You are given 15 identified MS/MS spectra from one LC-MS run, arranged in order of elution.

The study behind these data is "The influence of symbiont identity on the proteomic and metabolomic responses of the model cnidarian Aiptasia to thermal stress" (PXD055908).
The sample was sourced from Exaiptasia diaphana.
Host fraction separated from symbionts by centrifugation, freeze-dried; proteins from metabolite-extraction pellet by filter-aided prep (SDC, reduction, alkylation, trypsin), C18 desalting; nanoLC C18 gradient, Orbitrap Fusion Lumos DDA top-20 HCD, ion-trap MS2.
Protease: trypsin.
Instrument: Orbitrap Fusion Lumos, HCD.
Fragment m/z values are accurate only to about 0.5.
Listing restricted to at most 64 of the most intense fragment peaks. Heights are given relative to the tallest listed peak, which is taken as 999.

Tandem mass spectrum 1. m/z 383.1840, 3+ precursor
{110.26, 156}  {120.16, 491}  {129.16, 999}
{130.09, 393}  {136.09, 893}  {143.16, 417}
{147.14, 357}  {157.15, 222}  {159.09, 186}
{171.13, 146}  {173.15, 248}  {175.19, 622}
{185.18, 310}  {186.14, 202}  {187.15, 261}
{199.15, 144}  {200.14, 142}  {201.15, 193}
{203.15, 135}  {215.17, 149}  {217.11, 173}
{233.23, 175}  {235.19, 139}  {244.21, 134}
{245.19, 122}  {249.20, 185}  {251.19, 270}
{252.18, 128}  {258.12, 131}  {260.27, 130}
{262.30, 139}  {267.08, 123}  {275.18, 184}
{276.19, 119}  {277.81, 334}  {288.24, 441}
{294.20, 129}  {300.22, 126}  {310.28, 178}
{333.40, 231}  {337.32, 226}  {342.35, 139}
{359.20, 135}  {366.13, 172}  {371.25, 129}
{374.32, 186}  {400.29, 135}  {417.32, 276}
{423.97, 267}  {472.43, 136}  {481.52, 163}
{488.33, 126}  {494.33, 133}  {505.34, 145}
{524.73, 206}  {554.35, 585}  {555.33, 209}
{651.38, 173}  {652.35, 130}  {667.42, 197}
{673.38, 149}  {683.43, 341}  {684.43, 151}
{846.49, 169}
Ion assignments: 175.19 y1; 288.24 y2; 417.32 y3; 554.35 y4; 277.81 y4^2; 683.43 y5; 342.35 y5^2; 846.49 y6; 423.97 y6^2; 481.52 y7^2; 524.73 y8^2; 187.15 b2; 233.23 b4^2; 366.13 b6^2; 157.15 y1-18; 400.29 y3-17; 110.26 imm. H; 136.09 imm. Y; 555.33 y4 iso1; 684.43 y5 iso1
Putative peptide: VSDYEHELR (very strong, 99%)

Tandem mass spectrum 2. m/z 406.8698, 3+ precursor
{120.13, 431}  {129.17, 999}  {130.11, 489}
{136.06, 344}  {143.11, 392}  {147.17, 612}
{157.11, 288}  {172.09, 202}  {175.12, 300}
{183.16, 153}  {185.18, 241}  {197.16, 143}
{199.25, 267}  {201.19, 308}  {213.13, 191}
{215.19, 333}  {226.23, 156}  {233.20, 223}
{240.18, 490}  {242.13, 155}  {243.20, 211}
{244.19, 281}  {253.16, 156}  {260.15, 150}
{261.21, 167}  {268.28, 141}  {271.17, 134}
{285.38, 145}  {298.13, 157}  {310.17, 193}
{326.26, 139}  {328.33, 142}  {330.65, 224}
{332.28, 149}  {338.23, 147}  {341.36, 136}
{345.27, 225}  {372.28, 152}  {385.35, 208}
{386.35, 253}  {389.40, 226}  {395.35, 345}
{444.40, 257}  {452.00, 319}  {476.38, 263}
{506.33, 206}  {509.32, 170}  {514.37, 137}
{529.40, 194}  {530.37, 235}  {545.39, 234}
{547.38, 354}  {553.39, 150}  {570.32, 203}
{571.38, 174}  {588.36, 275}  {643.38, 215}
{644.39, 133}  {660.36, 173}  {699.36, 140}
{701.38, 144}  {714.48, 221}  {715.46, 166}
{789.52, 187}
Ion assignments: 147.17 y1; 389.40 y3; 545.39 y4; 660.36 y5; 330.65 y5^2; 789.52 y6; 395.35 y6^2; 452.00 y7^2; 509.32 y8^2; 129.17 y1-18; 372.28 y3-17
Putative peptide: NSDLEDRLEK (very strong, 99%)

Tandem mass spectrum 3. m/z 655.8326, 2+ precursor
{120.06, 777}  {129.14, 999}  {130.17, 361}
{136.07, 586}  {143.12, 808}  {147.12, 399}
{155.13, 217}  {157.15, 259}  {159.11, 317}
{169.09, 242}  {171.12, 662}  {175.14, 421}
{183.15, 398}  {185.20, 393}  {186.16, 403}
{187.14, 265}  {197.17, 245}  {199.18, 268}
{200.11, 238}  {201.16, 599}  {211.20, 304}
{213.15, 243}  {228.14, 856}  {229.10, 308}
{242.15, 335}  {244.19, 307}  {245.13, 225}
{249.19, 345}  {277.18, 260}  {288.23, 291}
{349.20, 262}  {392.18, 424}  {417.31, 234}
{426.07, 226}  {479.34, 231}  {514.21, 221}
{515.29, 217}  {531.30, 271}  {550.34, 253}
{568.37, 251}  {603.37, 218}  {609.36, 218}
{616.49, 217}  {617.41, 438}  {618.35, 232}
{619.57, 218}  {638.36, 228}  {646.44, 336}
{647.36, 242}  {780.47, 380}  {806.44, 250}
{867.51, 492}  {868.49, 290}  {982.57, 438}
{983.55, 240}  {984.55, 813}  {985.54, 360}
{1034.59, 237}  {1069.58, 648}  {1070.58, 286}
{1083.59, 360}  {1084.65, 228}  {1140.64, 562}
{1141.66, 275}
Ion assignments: 175.14 y1; 288.23 y2; 417.31 y3; 617.41 y5; 780.47 y6; 867.51 y7; 982.57 y8; 1069.58 y9; 1140.64 y10; 171.12 b2; 242.15 b3; 531.30 b6; 157.15 y1-18; 143.12 a2; 136.07 imm. Y; 618.35 y5 iso1; 868.49 y7 iso1; 983.55 y8 iso1; 1070.58 y9 iso1; 1141.66 y10 iso1
Putative peptide: GLASDSYSIELR (very strong, 99%)

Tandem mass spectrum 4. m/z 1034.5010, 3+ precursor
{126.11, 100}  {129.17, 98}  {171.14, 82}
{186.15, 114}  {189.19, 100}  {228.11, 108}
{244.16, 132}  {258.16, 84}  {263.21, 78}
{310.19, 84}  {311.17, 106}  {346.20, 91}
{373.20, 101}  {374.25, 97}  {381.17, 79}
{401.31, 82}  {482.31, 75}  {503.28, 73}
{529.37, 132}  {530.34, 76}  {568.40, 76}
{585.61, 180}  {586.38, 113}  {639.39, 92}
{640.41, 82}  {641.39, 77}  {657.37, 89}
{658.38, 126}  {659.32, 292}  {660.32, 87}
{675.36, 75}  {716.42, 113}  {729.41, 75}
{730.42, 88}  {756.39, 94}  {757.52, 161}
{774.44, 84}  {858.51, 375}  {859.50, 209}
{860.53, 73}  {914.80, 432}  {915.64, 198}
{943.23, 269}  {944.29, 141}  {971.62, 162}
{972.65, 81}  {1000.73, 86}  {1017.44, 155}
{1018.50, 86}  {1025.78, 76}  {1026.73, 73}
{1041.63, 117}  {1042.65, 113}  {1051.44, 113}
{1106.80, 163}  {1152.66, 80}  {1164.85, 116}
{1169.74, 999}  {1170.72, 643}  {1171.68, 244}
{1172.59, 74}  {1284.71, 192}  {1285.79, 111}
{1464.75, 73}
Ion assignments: 373.20 y3; 529.37 y4; 658.38 y5; 757.52 y6; 858.51 y7; 971.62 y8; 1169.74 y10; 585.61 y10^2; 1284.71 y11; 914.80 y16^2; 943.23 y17^2; 1000.73 y18^2; 1051.44 y19^2; 1164.85 y21^2; 189.19 b2; 503.28 b5; 675.36 b7; 774.44 b8; 129.17 y1-18; 258.16 y2-18; 1152.66 y10-17; 171.14 b2-18; 228.11 b3-18; 657.37 b7-18; 756.39 b8-18; 346.20 a4; 859.50 y7 iso1; 972.65 y8 iso1; 1170.72 y10 iso1; 1285.79 y11 iso1
Putative peptide: STGQETAVVQTDGPPDAYDPTITVERPEK (very strong, 99%)

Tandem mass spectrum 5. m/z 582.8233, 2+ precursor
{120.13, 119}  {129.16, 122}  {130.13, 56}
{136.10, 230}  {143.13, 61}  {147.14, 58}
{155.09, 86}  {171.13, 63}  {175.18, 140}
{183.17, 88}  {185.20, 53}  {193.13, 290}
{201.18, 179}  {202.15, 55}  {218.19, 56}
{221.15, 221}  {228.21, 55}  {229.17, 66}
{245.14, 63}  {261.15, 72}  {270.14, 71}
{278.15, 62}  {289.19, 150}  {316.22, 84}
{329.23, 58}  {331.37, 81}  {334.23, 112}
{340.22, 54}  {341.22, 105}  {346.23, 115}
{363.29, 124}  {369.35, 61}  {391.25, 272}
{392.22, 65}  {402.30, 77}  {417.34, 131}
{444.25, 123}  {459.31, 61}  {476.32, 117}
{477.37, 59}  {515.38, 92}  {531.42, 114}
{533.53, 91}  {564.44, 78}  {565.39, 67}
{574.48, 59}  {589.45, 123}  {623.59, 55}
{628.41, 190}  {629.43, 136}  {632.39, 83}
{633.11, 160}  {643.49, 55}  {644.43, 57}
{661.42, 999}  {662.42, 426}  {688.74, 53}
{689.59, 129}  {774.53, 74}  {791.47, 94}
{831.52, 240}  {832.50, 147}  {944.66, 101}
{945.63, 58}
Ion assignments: 147.14 y1; 218.19 y2; 346.23 y3; 417.34 y4; 564.44 y5; 661.42 y6; 331.37 y6^2; 774.53 y7; 831.52 y8; 944.66 y9; 221.15 b2; 334.23 b3; 391.25 b4; 129.16 y1-18; 201.18 y2-17; 329.23 y3-17; 643.49 y6-18; 644.43 y6-17; 316.22 b3-18; 193.13 a2; 363.29 a4; 476.32 a5; 791.47 a8; 120.13 imm. F; 136.10 imm. Y; 392.22 b4 iso1; 662.42 y6 iso1; 832.50 y8 iso1; 945.63 y9 iso1
Putative peptide: GYLGIPFAQAK (very strong, 99%)

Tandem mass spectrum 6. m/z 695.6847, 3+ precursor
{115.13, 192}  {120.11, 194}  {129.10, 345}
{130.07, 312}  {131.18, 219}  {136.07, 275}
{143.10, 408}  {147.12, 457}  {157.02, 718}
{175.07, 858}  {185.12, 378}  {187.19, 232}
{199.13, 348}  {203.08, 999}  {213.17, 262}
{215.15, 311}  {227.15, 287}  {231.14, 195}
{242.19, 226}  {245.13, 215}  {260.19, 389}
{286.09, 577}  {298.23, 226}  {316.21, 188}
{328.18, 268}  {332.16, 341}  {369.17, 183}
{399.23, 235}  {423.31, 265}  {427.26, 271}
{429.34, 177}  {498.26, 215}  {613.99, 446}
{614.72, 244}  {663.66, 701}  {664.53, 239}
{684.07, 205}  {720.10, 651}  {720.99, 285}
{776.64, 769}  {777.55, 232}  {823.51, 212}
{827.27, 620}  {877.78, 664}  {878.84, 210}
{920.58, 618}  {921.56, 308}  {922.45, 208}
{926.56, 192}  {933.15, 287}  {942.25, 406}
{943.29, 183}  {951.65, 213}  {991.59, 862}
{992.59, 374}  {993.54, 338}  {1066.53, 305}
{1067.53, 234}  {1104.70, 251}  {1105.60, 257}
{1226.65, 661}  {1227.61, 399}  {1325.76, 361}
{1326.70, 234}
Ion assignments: 147.12 y1; 260.19 y2; 423.31 y3; 823.51 y7; 951.65 y8; 1066.53 y9; 1226.65 y10; 613.99 y10^2; 1325.76 y11; 663.66 y11^2; 720.10 y12^2; 776.64 y13^2; 827.27 y14^2; 877.78 y15^2; 942.25 y16^2; 203.08 b2; 332.16 b3; 129.10 y1-18; 242.19 y2-18; 933.15 y16-18^2; 185.12 b2-18; 175.07 a2; 136.07 imm. Y; 1067.53 y9 iso1; 1227.61 y10 iso1; 1326.70 y11 iso1
Putative peptide: SDETTLLVC[+57.0215]DKDTLAYLK (very strong, 99%)

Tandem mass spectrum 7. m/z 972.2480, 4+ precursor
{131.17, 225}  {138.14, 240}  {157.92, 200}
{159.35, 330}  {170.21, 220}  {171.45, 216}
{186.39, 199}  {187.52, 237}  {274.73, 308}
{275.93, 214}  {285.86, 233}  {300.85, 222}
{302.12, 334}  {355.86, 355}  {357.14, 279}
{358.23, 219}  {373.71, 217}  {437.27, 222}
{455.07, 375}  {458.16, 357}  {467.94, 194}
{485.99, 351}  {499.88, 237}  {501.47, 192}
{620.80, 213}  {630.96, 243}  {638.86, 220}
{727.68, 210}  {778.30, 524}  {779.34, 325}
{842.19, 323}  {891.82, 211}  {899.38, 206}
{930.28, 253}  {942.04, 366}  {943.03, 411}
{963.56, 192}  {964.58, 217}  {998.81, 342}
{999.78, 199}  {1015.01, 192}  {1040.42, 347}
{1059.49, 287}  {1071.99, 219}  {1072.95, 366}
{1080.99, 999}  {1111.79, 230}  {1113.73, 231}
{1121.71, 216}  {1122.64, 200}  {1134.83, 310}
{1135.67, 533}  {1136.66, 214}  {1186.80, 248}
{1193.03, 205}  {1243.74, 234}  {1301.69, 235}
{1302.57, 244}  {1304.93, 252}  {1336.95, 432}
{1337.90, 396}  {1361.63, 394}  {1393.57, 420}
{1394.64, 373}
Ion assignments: 1135.67 y12; 842.19 y17^2; 942.04 y19^2; 998.81 y20^2; 1071.99 y21^2; 1121.71 y22^2; 1336.95 y26^2; 891.82 y26^3; 1393.57 y27^2; 1015.01 y30^3; 1134.83 y33^3; 1072.95 b32^3; 1243.74 y24^2 or b25^2; 1136.66 y12 iso1
Putative peptide: ALSGGVYPVSAVLADDEVM[+15.9949]LSIKPGQHGSTYGGNPIAAK (strong, 90%)

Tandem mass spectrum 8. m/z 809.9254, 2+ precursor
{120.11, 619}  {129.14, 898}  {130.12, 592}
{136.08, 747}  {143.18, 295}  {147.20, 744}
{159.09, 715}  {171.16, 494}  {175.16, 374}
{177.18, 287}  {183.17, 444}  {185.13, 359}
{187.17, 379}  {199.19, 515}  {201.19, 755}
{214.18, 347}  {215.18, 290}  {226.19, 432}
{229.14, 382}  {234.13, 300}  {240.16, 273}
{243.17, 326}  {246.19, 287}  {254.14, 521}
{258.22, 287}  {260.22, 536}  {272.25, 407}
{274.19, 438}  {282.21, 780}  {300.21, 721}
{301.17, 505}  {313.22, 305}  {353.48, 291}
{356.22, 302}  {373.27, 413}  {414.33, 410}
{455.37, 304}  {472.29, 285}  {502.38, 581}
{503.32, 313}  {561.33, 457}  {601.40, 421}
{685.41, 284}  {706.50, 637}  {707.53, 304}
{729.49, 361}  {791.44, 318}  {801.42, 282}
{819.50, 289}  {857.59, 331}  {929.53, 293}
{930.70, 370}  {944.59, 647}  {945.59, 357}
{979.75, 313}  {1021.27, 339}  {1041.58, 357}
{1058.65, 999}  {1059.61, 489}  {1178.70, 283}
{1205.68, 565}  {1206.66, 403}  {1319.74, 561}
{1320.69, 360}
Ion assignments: 147.20 y1; 260.22 y2; 373.27 y3; 502.38 y4; 601.40 y5; 729.49 y6; 857.59 y7; 944.59 y8; 1058.65 y9; 1205.68 y10; 1319.74 y11; 201.19 b2; 300.21 b3; 414.33 b4; 561.33 b5; 129.14 y1-18; 183.17 b2-18; 282.21 b3-18; 272.25 a3; 120.11 imm. F; 945.59 y8 iso1; 1059.61 y9 iso1; 1206.66 y10 iso1; 1320.69 y11 iso1
Putative peptide: [+42.0106]-ASVNFNSQQVELLK (very strong, 99%)

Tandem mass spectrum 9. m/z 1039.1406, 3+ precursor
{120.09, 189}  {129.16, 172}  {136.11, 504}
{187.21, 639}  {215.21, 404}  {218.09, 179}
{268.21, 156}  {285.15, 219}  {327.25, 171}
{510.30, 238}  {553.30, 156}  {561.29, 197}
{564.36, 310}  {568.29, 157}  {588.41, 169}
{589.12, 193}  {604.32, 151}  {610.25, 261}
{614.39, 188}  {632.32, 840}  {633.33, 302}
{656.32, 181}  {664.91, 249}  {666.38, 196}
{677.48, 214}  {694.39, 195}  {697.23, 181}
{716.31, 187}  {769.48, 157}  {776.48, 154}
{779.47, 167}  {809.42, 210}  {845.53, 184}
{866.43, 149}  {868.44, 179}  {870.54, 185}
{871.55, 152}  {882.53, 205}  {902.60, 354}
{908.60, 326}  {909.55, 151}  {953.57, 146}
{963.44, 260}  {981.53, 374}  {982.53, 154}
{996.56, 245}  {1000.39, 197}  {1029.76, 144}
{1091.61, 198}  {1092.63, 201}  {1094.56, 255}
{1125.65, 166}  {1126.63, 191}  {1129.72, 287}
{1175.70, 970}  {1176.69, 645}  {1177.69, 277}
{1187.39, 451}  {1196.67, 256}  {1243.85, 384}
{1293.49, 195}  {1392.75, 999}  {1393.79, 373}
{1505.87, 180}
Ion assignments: 218.09 y2; 510.30 y4; 694.39 y6; 809.42 y7; 908.60 y8; 1175.70 y11; 588.41 y11^2; 285.15 b2; 561.29 b4; 632.32 b5; 963.44 b8; 1126.63 b9; 664.91 b11^2; 129.16 y1-18; 677.48 y6-17; 1392.75 y13-17; 614.39 b5-18; 604.32 a5; 120.09 imm. F; 136.11 imm. Y; 633.33 b5 iso1; 909.55 y8 iso1; 1176.69 y11 iso1; 1393.79 y13-17 iso1
Putative peptide: HM[+15.9949]IYAPSM[+15.9949]YDSYAGSSFPGIVDAIYEAK (strong, 90%)

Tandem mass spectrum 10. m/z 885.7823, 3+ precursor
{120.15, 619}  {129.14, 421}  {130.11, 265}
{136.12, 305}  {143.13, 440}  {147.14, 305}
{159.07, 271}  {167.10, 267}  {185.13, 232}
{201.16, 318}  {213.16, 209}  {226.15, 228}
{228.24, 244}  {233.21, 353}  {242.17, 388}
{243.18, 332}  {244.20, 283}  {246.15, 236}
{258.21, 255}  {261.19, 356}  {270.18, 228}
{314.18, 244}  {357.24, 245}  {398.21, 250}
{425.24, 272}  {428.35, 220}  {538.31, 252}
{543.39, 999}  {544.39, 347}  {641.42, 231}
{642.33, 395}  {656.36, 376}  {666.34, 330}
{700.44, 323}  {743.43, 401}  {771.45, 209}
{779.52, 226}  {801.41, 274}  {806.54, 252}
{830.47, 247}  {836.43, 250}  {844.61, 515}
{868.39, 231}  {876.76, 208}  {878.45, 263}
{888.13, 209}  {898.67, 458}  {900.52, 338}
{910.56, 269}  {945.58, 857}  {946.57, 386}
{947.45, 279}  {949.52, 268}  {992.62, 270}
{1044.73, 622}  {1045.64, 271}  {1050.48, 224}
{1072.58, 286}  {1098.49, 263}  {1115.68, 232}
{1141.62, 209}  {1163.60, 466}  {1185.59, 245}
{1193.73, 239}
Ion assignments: 147.14 y1; 543.39 y5; 656.36 y6; 743.43 y7; 844.61 y8; 945.58 y9; 1044.73 y10; 1115.68 y11; 261.19 b2; 1072.58 b9; 1185.59 b10; 806.54 b14^2; 129.14 y1-18; 258.21 y2-18; 357.24 y3-18; 314.18 b3-18; 233.21 a2; 428.35 b4-18 or y4-18; 120.15 imm. F; 136.12 imm. Y; 544.39 y5 iso1; 946.57 y9 iso1; 1045.64 y10 iso1
Putative peptide: FLANTYC[+57.0215]SDLLNQAVTTSLPAVEK (strong, 90%)

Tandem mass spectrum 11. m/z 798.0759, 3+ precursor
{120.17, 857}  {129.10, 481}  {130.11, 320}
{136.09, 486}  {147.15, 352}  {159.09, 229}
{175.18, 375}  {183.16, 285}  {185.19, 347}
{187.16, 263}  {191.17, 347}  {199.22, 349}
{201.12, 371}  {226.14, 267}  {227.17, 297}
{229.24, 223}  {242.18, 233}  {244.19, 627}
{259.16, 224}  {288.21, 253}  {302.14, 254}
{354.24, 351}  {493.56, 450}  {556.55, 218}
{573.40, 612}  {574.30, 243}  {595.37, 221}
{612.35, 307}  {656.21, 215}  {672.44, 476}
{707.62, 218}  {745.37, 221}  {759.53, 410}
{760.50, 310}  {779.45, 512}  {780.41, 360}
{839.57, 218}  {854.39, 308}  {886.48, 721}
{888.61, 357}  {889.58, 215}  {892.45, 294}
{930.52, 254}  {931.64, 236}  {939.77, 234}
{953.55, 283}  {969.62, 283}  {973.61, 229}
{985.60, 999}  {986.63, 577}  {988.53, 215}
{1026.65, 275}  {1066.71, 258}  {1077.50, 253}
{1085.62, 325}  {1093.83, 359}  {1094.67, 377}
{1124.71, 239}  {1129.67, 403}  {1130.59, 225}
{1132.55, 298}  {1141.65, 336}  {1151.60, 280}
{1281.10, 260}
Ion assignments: 175.18 y1; 288.21 y2; 573.40 y5; 672.44 y6; 759.53 y7; 888.61 y8; 985.60 y9; 493.56 y9^2; 1129.67 y11; 302.14 b3; 227.17 b2-18; 930.52 b10-18; 1132.55 b12-18; 120.17 imm. F; 574.30 y5 iso1; 889.58 y8 iso1; 986.63 y9 iso1; 1130.59 y11 iso1
Putative peptide: FPGQLGFGGSDSLGSPESVTLALR (strong, 90%)

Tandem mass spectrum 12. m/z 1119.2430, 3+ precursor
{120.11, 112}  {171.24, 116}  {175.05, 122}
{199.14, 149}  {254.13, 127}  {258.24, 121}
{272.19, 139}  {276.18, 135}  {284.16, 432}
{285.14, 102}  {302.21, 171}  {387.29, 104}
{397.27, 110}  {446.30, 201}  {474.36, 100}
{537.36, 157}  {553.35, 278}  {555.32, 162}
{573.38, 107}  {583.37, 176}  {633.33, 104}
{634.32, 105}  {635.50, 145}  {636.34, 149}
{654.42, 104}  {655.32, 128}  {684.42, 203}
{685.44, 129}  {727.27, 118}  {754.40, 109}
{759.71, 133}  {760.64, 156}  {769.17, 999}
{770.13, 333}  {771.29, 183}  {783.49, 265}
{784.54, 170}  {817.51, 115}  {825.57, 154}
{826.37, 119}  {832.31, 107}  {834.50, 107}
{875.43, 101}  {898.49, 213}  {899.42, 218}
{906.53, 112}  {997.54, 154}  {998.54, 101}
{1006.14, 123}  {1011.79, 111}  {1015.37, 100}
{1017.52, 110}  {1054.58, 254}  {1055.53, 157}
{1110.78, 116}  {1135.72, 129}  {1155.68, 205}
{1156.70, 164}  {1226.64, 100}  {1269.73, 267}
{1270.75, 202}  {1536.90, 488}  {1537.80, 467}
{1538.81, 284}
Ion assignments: 175.05 y1; 276.18 y2; 446.30 y4; 583.37 y5; 684.42 y6; 783.49 y7; 898.49 y8; 997.54 y9; 1054.58 y10; 1155.68 y11; 1269.73 y12; 1536.90 y15; 769.17 y15^2; 825.57 y16^2; 302.21 b3; 573.38 b6; 258.24 y2-18; 284.16 b3-18; 397.27 b4-18; 555.32 b6-18; 654.42 b7-18; 387.29 a4; 120.11 imm. F; 784.54 y7 iso1; 998.54 y9 iso1; 1055.53 y10 iso1; 1156.70 y11 iso1; 1270.75 y12 iso1; 1537.80 y15 iso1
Putative peptide: TSILTGVANDDGSGFLGTIPGINTGVDVTHGLTR (strong, 90%)

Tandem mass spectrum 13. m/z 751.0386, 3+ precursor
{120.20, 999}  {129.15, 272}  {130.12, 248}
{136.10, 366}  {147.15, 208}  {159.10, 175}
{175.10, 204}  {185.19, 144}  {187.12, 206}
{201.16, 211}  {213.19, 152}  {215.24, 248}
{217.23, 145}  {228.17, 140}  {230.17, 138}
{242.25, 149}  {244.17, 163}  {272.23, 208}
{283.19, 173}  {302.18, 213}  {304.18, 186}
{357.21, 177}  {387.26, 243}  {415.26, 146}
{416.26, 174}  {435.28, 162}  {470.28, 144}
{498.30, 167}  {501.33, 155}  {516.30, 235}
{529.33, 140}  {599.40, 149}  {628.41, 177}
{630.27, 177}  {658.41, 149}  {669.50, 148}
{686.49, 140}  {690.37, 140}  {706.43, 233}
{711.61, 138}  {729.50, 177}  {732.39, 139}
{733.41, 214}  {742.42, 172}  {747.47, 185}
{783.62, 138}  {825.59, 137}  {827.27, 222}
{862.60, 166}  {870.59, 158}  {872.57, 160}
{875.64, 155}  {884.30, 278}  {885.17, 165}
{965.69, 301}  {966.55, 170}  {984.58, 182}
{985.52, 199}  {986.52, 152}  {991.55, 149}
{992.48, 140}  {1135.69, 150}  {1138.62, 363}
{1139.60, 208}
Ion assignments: 147.15 y1; 501.33 y4; 747.47 y6; 862.60 y7; 991.55 y8; 1138.62 y9; 783.62 y13^2; 827.27 y14^2; 884.30 y15^2; 965.69 y16^2; 175.10 b2; 599.40 b5; 129.15 y1-18; 230.17 y2-18; 729.50 y6-18; 304.18 b3-18; 686.49 b6 or b12-18^2; 120.20 imm. F; 136.10 imm. Y; 1139.60 y9 iso1
Putative peptide: SSFYNSINSIFEDFVRPTK (very strong, 99%)

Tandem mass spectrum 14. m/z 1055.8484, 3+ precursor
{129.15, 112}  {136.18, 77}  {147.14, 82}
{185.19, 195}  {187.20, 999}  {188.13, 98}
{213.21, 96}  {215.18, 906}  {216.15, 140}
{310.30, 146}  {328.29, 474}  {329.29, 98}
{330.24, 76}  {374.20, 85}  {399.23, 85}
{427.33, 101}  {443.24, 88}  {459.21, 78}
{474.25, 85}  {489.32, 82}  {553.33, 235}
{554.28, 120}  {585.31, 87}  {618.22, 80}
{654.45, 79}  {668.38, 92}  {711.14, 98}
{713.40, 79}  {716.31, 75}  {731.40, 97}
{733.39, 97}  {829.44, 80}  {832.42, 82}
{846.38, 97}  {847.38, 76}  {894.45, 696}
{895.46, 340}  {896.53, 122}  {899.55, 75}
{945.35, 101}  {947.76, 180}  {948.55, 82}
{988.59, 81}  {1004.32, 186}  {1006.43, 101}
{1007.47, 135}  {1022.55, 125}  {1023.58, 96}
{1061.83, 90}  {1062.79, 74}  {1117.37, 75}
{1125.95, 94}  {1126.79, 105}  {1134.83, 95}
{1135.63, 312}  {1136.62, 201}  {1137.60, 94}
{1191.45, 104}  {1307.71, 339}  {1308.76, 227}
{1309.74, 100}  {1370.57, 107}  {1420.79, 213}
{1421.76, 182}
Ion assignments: 147.14 y1; 553.33 y5; 668.38 y6; 399.23 y7^2; 894.45 y8; 1022.55 y9; 1135.63 y10; 1307.71 y12; 654.45 y12^2; 1420.79 y13; 711.14 y13^2; 947.76 y17^2; 1004.32 y18^2; 1061.83 y19^2; 215.18 b2; 328.29 b3; 427.33 b4; 129.15 y1-18; 187.20 a2; 310.30 y2 or b3-18; 136.18 imm. Y; 895.46 y8 iso1; 1023.58 y9 iso1; 1308.76 y12 iso1; 1421.76 y13 iso1
Putative peptide: TIIVDDEEEDLC[+57.0215]SLIIGDLKPEDSGVYK (very strong, 99%)

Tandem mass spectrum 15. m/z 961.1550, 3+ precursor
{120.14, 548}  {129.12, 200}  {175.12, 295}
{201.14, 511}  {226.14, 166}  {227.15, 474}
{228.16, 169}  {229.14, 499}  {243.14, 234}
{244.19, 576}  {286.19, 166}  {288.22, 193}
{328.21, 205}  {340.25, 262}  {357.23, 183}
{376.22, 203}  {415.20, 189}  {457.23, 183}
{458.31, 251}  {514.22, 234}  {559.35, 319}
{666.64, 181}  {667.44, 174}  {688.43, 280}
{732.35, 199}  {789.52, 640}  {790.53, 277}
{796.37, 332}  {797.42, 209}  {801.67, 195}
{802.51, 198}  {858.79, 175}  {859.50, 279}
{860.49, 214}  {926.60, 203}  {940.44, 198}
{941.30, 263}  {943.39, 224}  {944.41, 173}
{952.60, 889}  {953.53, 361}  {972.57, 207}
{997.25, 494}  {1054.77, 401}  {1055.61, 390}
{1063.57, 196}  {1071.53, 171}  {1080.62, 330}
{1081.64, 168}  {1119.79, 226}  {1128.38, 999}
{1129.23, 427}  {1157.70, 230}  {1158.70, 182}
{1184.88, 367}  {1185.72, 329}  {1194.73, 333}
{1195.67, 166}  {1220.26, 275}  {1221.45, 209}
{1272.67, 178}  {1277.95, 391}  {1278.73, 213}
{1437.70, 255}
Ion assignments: 175.12 y1; 859.50 y7; 972.57 y8; 1157.70 y10; 1272.67 y11; 801.67 y14^2; 858.79 y15^2; 940.44 y16^2; 997.25 y17^2; 1054.77 y18^2; 1128.38 y19^2; 1184.88 y20^2; 1220.26 y21^2; 1277.95 y22^2; 229.14 b2; 328.21 b3; 514.22 b5; 357.23 y3-18; 732.35 b13-18^2; 796.37 b14-18^2; 201.14 a2; 415.20 a4; 120.14 imm. F; 1158.70 y10 iso1
Putative peptide: DLVDAIFDLYDSNKDGKIQLNELSR (very strong, 99%)